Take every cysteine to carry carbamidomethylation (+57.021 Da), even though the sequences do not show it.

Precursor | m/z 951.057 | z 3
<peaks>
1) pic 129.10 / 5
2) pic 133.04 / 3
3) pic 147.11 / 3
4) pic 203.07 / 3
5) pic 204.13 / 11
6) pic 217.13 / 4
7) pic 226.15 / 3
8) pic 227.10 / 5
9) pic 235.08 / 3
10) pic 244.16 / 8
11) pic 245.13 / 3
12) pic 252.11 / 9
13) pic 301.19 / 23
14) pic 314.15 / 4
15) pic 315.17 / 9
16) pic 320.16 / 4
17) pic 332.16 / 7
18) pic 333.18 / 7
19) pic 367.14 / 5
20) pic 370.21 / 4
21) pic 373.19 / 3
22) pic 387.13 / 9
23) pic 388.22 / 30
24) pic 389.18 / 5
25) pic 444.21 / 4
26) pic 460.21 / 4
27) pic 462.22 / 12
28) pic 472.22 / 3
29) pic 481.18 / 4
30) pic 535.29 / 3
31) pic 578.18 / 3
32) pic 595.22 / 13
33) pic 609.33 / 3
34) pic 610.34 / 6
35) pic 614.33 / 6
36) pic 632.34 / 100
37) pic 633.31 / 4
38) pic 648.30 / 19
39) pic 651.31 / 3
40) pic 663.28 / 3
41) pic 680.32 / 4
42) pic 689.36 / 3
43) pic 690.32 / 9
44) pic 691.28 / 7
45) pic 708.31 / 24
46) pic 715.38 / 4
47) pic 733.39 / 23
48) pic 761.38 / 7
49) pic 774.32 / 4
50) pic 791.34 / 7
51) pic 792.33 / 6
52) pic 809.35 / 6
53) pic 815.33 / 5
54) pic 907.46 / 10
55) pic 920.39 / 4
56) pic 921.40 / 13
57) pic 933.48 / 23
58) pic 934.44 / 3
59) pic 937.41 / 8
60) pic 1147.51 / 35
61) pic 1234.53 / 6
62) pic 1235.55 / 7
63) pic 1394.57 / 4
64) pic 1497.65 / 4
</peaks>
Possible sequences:
  NHDNNLTQSGSDSSCSPECLWEEGK (almost certain)
Modifications: only the fixed ones | Bonds covered: 17 of 24 | Residues whose order the peaks leave open: N1-H2, S9-S14, P17-E18
What each peak is:
ion	m/z
y1-H2O	129.10
C(cam) immonium	133.04
y1	147.11
y2	204.13
b2-NH3	235.08
b2	252.11
y3-H2O	315.17
y3	333.18
b3	367.14
internal-PEC	387.13
y4-H2O	444.21
b8-H2O²⁺	460.21
y4	462.22
b4	481.18
b5	595.22
y5	648.30
b6-NH3	691.28
b6	708.31
y6	761.38
b7-H2O	791.34
b7-NH3	792.33
b7	809.35
internal-PECLWE	815.33
b8-NH3	920.39
y7	921.40
b8	937.41
y9	1147.51
y10	1234.53
y11	1394.57

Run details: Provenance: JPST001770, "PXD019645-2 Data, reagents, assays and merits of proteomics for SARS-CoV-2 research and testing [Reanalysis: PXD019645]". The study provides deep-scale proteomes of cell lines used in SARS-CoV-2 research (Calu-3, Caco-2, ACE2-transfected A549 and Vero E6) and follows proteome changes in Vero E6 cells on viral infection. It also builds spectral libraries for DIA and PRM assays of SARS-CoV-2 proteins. Proteins were digested with trypsin. The measurements were made on Orbitrap Fusion Lumos.